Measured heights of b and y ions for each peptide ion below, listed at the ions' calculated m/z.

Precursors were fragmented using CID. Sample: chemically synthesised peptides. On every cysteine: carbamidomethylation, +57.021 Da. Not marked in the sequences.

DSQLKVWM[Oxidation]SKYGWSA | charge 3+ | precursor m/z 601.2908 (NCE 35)
203.066 8.3 (b2)
331.125 8.3 (b3)
444.209 8.3 (b4)
473.210 8.3 (y8++)
502.747 8.3 (b8++)
546.263 4.2 (b9++)
566.250 33.4 (y9++)
610.311 8.3 (b10++)
615.784 4.2 (y10++)
671.372 20.8 (b6)
679.832 33.4 (y11++)
691.842 8.3 (b11++)
711.346 4.2 (y6)
720.353 8.3 (b12++)
736.374 100.0 (y12++)
798.378 20.8 (y7)
800.403 70.8 (y13++)
813.393 50.0 (b13++)
857.452 100.0 (b7)
945.413 4.2 (y8)
1004.487 4.2 (b8)

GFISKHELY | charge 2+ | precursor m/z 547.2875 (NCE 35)
182.081 14.1 (y1)
205.097 9.9 (b2)
295.165 7.0 (y2)
318.181 7.0 (b3)
388.701 4.2 (y6++)
400.208 25.3 (b7++)
405.213 4.2 (b4)
445.243 38.0 (y7++)
456.751 100.0 (b8++)
518.777 2.8 (y8++)
561.267 5.6 (y4)
689.362 7.0 (y5)
776.394 36.6 (y6)
799.410 16.9 (b7)
889.478 12.7 (y7)
912.494 8.5 (b8)

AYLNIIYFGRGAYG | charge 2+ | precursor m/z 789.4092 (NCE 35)
239.103 15.0 (y2)
364.180 4.0 (y7++)
367.161 4.0 (y4)
445.711 5.0 (y8++)
462.235 5.0 (b4)
523.262 22.0 (y5)
558.795 7.0 (y10++)
575.319 26.0 (b5)
580.284 29.0 (y6)
606.332 4.0 (b10++)
634.843 27.0 (b11++)
670.362 54.0 (b12++)
672.359 14.0 (y12++)
688.403 38.0 (b6)
727.352 45.0 (y7)
751.893 100.0 (b13++)
753.891 23.0 (y13++)
851.466 14.0 (b7)
890.416 98.0 (y8)
998.535 15.0 (b8)
1003.500 56.0 (y9)
1055.556 16.0 (b9)
1116.584 5.0 (y10)
1211.657 19.0 (b10)
1230.627 7.0 (y11)
1339.716 61.0 (b12)

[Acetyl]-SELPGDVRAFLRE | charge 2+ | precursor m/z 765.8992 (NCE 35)
259.092 1.0 (b2)
372.177 4.0 (b3)
396.230 1.0 (y6++)
417.246 1.0 (y3)
445.764 100.0 (y7++)
564.314 3.0 (y4)
580.315 13.0 (y10++)
635.351 8.0 (y5)
636.857 42.0 (y11++)
692.373 13.0 (b12++)
701.378 38.0 (y12++)
890.521 2.0 (y7)
896.447 3.0 (b8)
967.484 1.0 (b9)
1114.553 1.0 (b10)
1159.622 3.0 (y10)
1227.637 2.0 (b11)

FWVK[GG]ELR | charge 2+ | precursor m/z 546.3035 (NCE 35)
175.119 19.0 (y1)
288.203 22.0 (y2)
334.155 59.0 (b2)
379.730 14.0 (y5++)
417.246 32.0 (y3)
433.223 8.0 (b3)
472.769 20.0 (y6++)
659.383 61.0 (y4)
675.361 7.0 (b4)
758.452 100.0 (y5)
804.404 14.0 (b5)
917.488 9.0 (b6)
944.531 3.0 (y6)

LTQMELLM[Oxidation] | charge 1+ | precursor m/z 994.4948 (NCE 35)
392.221 4.0 (y3)
474.238 1.0 (b4)
521.264 5.0 (y4)
603.281 14.0 (b5)
652.304 7.0 (y5)
716.365 55.0 (b6)
780.363 10.0 (y6)
829.449 100.0 (b7)
881.411 3.0 (y7)

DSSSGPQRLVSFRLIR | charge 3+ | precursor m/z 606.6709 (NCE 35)
175.119 12.5 (y1)
396.248 12.5 (y6++)
401.287 12.5 (y3)
502.324 25.0 (y8++)
514.262 25.0 (b10++)
580.375 25.0 (y9++)
709.363 37.5 (b13++)
721.441 25.0 (y12++)
764.957 50.0 (y13++)
765.905 37.5 (b14++)
791.489 25.0 (y6)
808.473 100.0 (y14++)
822.447 100.0 (b15++)

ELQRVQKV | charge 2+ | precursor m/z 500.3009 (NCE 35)
243.134 8.7 (b2)
246.181 43.5 (y2)
371.193 4.3 (b3)
374.240 8.7 (y3)
377.714 6.5 (b6++)
379.238 15.2 (y6++)
435.780 41.3 (y7++)
441.761 91.3 (b7++)
473.308 23.9 (y4)
527.294 15.2 (b4)
626.362 32.6 (b5)
629.409 19.6 (y5)
754.421 100.0 (b6)
757.468 30.4 (y6)
882.516 6.5 (b7)